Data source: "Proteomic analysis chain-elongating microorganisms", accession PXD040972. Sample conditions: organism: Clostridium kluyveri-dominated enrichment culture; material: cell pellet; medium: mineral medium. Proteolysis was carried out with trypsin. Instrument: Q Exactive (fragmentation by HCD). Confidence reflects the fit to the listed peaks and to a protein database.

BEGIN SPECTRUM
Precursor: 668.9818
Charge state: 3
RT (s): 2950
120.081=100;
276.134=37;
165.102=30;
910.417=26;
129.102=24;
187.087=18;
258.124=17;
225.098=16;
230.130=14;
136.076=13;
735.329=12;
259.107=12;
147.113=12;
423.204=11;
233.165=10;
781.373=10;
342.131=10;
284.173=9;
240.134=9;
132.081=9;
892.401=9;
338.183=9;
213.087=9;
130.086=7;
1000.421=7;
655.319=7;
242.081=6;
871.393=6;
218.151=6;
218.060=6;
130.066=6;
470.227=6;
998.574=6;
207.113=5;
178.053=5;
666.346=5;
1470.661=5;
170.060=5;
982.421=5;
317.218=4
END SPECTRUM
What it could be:
1. FQFIPDEKETDNQEHK (firm, 99%)
Modified residues: none
Monoisotopic mass: 2003.9225 Da
Intensity explained: 57%
Measured neutral mass: 2003.924 Da
Fragment ions: 120.081 is Imm-F, 129.102 is y1-H2O, 130.086 is y1-NH3, 147.113 is y1, 207.113 is y3++, 213.087 is int PD, 258.124 is b2-H2O, 259.107 is b2-NH3, 276.134 is b2, 284.173 is y2, 342.131 is int PDE, 423.204 is b3, 470.227 is int PDEK, 655.319 is y5, 735.329 is y12++, 871.393 is y7, 982.421 is y8-H2O, 1000.421 is y8